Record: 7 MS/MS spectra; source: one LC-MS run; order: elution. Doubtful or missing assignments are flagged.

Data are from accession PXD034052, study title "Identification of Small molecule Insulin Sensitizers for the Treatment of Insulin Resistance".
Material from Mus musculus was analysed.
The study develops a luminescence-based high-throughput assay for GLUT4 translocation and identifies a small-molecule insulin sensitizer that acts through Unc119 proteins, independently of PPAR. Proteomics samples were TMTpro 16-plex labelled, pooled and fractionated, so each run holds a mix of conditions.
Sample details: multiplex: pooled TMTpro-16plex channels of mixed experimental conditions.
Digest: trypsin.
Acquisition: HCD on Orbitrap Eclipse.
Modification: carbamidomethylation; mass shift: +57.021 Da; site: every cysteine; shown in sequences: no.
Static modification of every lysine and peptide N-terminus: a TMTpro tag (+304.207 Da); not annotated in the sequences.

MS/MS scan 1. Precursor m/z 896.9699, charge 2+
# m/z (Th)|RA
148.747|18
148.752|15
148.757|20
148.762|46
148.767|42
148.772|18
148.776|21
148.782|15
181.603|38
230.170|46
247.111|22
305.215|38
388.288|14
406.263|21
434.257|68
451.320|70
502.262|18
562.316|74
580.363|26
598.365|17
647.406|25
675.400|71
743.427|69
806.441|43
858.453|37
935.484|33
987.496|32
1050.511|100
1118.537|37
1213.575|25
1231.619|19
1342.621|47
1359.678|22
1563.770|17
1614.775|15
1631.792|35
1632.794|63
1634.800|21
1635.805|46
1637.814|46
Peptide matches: {"EQLMEDYEK": "99%"}
Molecular formula: C66[13C]14H127N13[15N]4O26S
Organism: Mus musculus
Peptide ends: one end was not made by the enzyme
Assigned peaks:
1050.511 → b6
562.316 → b2
675.400 → b3
451.320 → y1
743.427 → y3
434.257 → b1
1342.621 → b8
806.441 → b4
305.215 → cleaved tag
858.453 → y4
1118.537 → y6
935.484 → b5
987.496 → y5
580.363 → y2
647.406 → a3
1213.575 → b7
1359.678 → y8
406.263 → a1
1231.619 → y7

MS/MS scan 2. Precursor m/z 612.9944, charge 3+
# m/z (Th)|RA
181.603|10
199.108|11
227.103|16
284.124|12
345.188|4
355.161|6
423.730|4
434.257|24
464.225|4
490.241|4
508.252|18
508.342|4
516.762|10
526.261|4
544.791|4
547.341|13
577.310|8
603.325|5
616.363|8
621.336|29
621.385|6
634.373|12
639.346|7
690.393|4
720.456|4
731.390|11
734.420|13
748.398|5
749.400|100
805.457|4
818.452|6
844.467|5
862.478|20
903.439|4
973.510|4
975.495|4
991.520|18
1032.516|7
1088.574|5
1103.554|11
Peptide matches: none found

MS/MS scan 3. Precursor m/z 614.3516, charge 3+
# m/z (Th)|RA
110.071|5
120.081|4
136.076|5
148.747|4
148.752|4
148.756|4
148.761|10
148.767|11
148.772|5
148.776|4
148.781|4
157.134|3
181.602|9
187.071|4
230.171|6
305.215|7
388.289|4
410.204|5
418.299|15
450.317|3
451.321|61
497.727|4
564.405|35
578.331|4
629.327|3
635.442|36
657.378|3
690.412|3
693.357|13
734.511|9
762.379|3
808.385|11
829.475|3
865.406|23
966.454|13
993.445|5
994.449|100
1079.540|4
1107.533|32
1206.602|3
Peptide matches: {"LCDS(+27.99)GELVAIK": "90%"}
Molecular formula: C68[13C]14H139N15[15N]4O25S
Organism: Mus musculus
Assigned peaks:
994.449 → b6
451.321 → y1
635.442 → y3
564.405 → y2
1107.533 → b7
865.406 → b5
418.299 → b1
966.454 → a6
693.357 → b3
808.385 → b4
734.511 → y4
305.215 → cleaved tag
187.071 → internal-GE
1079.540 → a7
578.331 → b2
1206.602 → b8

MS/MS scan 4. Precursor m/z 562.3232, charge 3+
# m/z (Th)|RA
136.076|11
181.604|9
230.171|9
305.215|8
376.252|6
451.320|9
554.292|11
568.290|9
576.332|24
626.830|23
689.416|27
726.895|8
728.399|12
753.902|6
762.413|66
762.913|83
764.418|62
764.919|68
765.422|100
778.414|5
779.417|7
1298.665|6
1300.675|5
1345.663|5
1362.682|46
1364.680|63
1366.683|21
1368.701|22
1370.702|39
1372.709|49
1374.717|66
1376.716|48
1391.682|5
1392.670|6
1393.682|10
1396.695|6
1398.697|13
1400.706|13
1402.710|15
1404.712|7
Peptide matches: no peptide assigned

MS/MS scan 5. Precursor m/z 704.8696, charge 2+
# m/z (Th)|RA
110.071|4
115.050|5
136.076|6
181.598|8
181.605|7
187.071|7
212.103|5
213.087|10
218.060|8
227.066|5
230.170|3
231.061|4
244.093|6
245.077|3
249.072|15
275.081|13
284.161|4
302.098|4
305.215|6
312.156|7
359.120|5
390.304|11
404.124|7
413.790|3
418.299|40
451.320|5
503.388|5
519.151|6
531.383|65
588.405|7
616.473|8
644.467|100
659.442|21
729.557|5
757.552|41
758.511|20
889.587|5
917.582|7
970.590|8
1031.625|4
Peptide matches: {"LLLLCGGEDD": "99%"}
Molecular formula: C54[13C]7H102N12[15N]2O21S
Organism: Mus musculus
Peptide ends: one end was not made by the enzyme
Assigned peaks:
644.467 → b3
531.383 → b2
757.552 → b4
418.299 → b1
249.072 → y2
275.081 → internal-CGG
390.304 → a1
616.473 → a3
218.060 → internal-CG
187.071 → internal-GE
917.582 → b5
404.124 → internal-CGGE
305.215 → cleaved tag
244.093 → internal-GGE
359.120 → internal-GGED
729.557 → a4
503.388 → a2
115.050 → internal-GG
227.066 → internal-ED-H2O
889.587 → a5
1031.625 → b7
302.098 → internal-GED
231.061 → y2-H2O
245.077 → internal-ED

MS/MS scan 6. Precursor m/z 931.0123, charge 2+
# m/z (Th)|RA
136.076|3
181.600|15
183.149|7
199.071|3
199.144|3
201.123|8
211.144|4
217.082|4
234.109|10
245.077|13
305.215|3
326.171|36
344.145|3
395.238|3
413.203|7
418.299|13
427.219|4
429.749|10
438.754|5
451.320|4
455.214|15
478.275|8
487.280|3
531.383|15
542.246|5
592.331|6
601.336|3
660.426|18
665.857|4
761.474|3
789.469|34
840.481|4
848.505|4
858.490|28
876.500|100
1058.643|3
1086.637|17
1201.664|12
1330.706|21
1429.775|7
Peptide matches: {"LIEESPIDEVVVTN": "99%"}
Molecular formula: C76[13C]7H138N16[15N]2O29
Organism: Mus musculus
Peptide ends: one end was not made by the enzyme
Assigned peaks:
876.500 → b5
326.171 → internal-PID
789.469 → b4
858.490 → b5-H2O
1330.706 → b9
660.426 → b3
1086.637 → b7
455.214 → internal-PIDE
531.383 → b2
418.299 → b1
245.077 → internal-DE
1201.664 → b8
234.109 → y2
201.123 → internal-VT
183.149 → internal-PI-CO
1429.775 → b10
413.203 → internal-SPID
211.144 → internal-PI
217.082 → y2-NH3
848.505 → a5
427.219 → internal-ESPI
199.144 → internal-VV
305.215 → cleaved tag
344.145 → internal-DEV
761.474 → a4
1058.643 → a7

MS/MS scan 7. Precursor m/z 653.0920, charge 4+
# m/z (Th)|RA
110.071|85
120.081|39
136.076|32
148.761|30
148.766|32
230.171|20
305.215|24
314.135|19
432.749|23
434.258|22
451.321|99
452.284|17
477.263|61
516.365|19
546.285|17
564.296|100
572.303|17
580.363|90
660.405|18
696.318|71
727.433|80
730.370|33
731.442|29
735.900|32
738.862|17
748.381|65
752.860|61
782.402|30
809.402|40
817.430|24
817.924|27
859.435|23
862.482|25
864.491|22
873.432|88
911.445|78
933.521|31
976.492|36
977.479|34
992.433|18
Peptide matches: {"GDSPSIDYTELLQHFEK + a sodium ion in place of a proton (+21.982 Da) (site open)": "90%"}
Organism: Mus musculus
Assigned peaks:
564.296 → b3
451.321 → y1
580.363 → y2
110.071 → imm H
727.433 → y3
748.381 → b5
477.263 → b2
120.081 → imm F
976.492 → b7
730.370 → b5-H2O
136.076 → imm Y
735.900 → y9(2+)
817.924 → y10(2+) M+1
817.430 → y10(2+)
305.215 → cleaved tag
432.749 → y4(2+)
864.491 → y4
546.285 → b3-H2O